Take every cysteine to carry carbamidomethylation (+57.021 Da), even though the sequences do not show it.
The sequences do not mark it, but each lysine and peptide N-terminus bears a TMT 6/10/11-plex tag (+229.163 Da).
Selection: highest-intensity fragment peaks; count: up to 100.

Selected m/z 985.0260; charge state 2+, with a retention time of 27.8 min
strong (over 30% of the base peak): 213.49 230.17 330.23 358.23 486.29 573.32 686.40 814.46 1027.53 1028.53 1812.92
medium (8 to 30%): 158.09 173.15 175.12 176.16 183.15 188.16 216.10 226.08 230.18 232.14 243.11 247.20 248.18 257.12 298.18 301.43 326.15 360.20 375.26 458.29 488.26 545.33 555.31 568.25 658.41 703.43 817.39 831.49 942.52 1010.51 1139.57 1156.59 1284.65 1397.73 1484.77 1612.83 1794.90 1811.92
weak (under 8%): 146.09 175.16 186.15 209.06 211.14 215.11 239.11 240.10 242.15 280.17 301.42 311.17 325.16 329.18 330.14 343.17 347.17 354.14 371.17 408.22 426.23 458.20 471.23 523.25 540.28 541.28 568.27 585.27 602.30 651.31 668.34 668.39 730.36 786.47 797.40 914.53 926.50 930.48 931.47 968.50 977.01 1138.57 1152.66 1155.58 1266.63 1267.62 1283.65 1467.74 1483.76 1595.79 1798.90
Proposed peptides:
1. QQSLQQPLSQNQQGR (99%)
Modifications: only the fixed ones
Molecular formula: C78[13C]4H138N27[15N]O28
Monoisotopic mass: 1968.0340 Da
Mass error: +1.8 ppm
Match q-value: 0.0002
Marked peaks: 175.12 y1 +R, 232.14 y2 +G, 360.20 y3 +Q, 488.26 y4 +Q, 602.30 y5 +N, 730.36 y6 +Q, 817.39 y7 +S, 930.48 y8 +L, 1027.53 y9 +P, 1155.58 y10 +Q, 1283.65 y11 +Q, 1483.76 y13 +SL, 358.23 b1 +Q, 486.29 b2 +Q, 573.32 b3 +S, 686.40 b4 +L, 814.46 b5 +Q, 942.52 b6 +Q, 1152.66 b8 +PL, 158.09 y1-NH3, 215.11 y2-NH3, 343.17 y3-NH3, 471.23 y4-NH3, 585.27 y5-NH3, 1010.51 y9-NH3, 1138.57 y10-NH3, 1266.63 y11-NH3, 555.31 b3-H2O, 668.39 b4-H2O, 330.23 a1, 458.29 a2, 545.33 a3, 658.41 a4, 786.47 a5, 914.53 a6, 183.15 int. PL-CO, 211.14 int. PL, 216.10 int. QS, 242.15 int. LQ, 243.11 int. QN, 257.12 int. QQ, 280.17 int. PLS-H2O, 298.18 int. PLS, 311.17 int. QSL-H2O, 329.18 int. QSL, 330.14 int. SQN, 371.17 int. QNQ, 426.23 int. QPLS, 458.20 int. SQNQ, 540.28 int. PLSQN, 668.34 int. PLSQNQ, 230.17 whole tag, 931.47 y8 isotope, 1028.53 y9 isotope, 1267.62 y11-NH3 isotope

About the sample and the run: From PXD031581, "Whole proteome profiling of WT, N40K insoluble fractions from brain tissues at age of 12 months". Derived from Mus musculus. Sample conditions: run type: fraction series; material: hippocampus; time: 12 months of age; extract: RIPA-insoluble fraction (8 M urea, 2% SDS); tmt mix: wild type and N40K transgenic; fraction: 35. Digestion: trypsin. Instrument: Q Exactive HF, HCD.